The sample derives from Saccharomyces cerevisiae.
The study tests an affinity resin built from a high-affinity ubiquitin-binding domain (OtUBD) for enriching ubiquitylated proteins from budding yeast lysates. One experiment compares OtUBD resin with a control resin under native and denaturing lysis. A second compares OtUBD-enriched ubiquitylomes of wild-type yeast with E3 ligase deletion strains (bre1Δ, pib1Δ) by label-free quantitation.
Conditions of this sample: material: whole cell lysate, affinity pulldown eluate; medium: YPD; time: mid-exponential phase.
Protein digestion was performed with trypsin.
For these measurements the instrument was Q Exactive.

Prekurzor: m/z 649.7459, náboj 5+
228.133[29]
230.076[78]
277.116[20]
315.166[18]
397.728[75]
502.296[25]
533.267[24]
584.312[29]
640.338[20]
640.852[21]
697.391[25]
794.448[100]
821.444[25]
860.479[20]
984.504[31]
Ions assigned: 584.312 [y6] | 697.391 [y7] | 794.448 [y8] | 397.728 [y8^2+] | 230.076 [b2] | 315.166 [a3] | 228.133 [internal-NL]
ID: DNLTAGIIVAGYDDKNKGEVYTIPLGGSVHK
Match probability: 0.60
Alternative assignments: none in contention
Observed mass: 3243.693 Da